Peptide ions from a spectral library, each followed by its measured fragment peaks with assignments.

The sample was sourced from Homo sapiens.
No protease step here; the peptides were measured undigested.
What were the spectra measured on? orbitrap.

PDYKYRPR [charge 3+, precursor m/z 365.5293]
120.0812 | 51
129.1026 | 88
136.0762 | 47 <immonium Y>
140.0710 | 9
159.1132 | 10
175.1195 | 30 <y(1)>
185.0927 | 14 <a(2)>
200.1399 | 6
213.0877 | 7 <b(2)>
217.0826 | 5
231.1137 | 7
247.1088 | 8
251.1035 | 20
272.1728 | 10 <y(2)>
319.1136 | 12
374.2529 | 7
404.2631 | 12
484.3261 | 8
488.3396 | 7
530.3071 | 10
549.3164 | 7
572.3185 | 6
574.3113 | 40 <y(4)-17>
591.3360 | 17 <y(4)>
601.4238 | 12
604.3788 | 10
608.3531 | 19
639.1841 | 6
685.3798 | 7
702.4083 | 36 <y(5)-17>
718.4219 | 8
719.3839 | 17
719.4344 | 22 <y(5)>
737.3949 | 15
749.5016 | 9
841.4236 | 6
865.4707 | 18 <y(6)-17>
882.4963 | 100 <y(6)>
980.4997 | 20 <y(7)-17>
997.5240 | 97 <y(7)>
Match confidence: confident

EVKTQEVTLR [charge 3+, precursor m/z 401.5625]
120.0812 | 9
129.1026 | 78
136.0761 | 13
158.0929 | 15 <y(1)-17>
175.1195 | 62 <y(1)>
183.1133 | 30
187.1447 | 18 <int. TL-28>
195.1132 | 6
201.1239 | 15 <a(2)>
211.1084 | 6 <b(2)-18>
215.1397 | 7 <int. TL>
241.0826 | 6
271.1777 | 8 <y(2)-17>
288.2040 | 27 <y(2)>
312.1793 | 6
339.2035 | 9 <b(3)-18>
345.2049 | 16
345.2270 | 6
372.2244 | 7 <y(3)-17>
378.2149 | 8
389.2518 | 100 <y(3)>
404.2301 | 7
413.2260 | 11
422.2413 | 14
423.2723 | 6
440.2515 | 18 <b(4)-18>
450.2378 | 8
457.2785 | 17 <int. VKTQ>
488.3206 | 41 <y(4)>
528.2245 | 7
551.2823 | 7
568.3102 | 16 <b(5)-18>
599.3530 | 8 <y(5)-18>
617.3622 | 17 <y(5)>
680.3273 | 7
697.3547 | 9 <b(6)-18>
745.4236 | 8 <y(6)>
801.4273 | 15
802.4927 | 24
846.4710 | 14 <y(7)>
Match confidence: confident

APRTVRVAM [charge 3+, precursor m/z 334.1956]
120.0811 | 8
123.0809 | 9
125.0600 | 7
127.0757 | 8
129.1026 | 33
132.1023 | 18
150.0588 | 15 <y(1)>
153.0914 | 16
155.0707 | 11
169.0863 | 43
173.0814 | 7
193.1227 | 12
235.1335 | 14
241.1078 | 10
253.1444 | 15
254.1617 | 7
263.1284 | 18
271.1444 | 17
277.1437 | 10
281.1393 | 32
299.1142 | 8
299.1499 | 18
380.7154 | 11
437.2574 | 21
593.3528 | 19
610.3796 | 18 <int. PRTVR>
676.3828 | 12 <y(6)>
681.4147 | 38 <b(6)>
710.3846 | 11
752.4910 | 19
779.4846 | 20
798.4962 | 44
815.4601 | 8 <y(7)-17>
823.5268 | 34 <a(8)>
832.4811 | 12 <y(7)>
840.5987 | 33
851.5200 | 9 <b(8)>
881.5333 | 33
894.5652 | 13
929.5367 | 100 <y(8)>
Match confidence: confident